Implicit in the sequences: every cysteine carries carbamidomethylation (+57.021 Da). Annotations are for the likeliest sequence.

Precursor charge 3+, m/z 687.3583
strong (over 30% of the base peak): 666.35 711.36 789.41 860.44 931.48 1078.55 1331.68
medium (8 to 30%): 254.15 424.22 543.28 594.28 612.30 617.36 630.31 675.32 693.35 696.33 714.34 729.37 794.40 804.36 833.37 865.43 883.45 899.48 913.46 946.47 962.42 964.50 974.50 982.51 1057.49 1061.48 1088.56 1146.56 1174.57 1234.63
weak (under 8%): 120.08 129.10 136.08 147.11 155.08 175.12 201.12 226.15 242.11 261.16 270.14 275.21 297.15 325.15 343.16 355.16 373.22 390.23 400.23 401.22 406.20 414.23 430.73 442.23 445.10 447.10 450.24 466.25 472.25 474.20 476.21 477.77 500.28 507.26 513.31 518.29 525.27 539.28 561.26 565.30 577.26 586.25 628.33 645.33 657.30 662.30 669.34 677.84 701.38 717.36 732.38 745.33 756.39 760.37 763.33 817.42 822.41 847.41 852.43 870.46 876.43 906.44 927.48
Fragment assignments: 120.08 [imm. F] | 129.10 [y1-H2O] | 147.11 [y1] | 155.08 [b2] | 201.12 [internal-TV] | 242.11 [b3] | 254.15 [internal-VPG] | 275.21 [y2] | 325.15 [b4-H2O] | 343.16 [b4] | 390.23 [y3] | 401.22 [internal-PGVF] | 414.23 [a5] | 424.22 [b5-H2O] | 430.73 [y8^2+] | 442.23 [b5] | 466.25 [y9^2+] | 472.25 [internal-PGVFA] | 500.28 [y4-H2O] | 518.29 [y4] | 525.27 [b6-H2O] | 543.28 [b6] | 612.30 [b7-H2O] | 617.36 [y5] | 630.31 [b7] | 666.35 [y13^2+] | 701.38 [a8] | 711.36 [b8-H2O] | 729.37 [b8] | 789.41 [y7] | 860.44 [y8] | 865.43 [b10-H2O] | 883.45 [b10] | 913.46 [y9-H2O] | 931.48 [y9] | 964.50 [b11-H2O] | 982.51 [b11] | 1078.55 [y10] | 1234.63 [y12] | 1331.68 [y13]
Suggested sequence: PGSTVTSVPGVFAAGDVQDKK, confident
Modified residues: none; Molecular formula: C90H146N24O31; Calculated mass: 2059.0586 Da; Mass error: -2.7 ppm; Backbone bonds with an ion: 18 of 20; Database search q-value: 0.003; Protein: Thioredoxin reductase (PPAR00522_LOCUS14287, A0A7S0V3V0); Position in protein: 276-296; Termini: one end was not made by the enzyme

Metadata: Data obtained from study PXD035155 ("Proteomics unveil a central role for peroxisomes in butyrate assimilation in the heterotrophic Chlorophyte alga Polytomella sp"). The sample derives from Polytomella sp. SAG 198.80. Sample details: strain: SAG 198.80; material: cells; medium: HBP medium with butyrate (1 gC/L); time: exponential growth phase. Protease: trypsin. Measured on Q Exactive HF.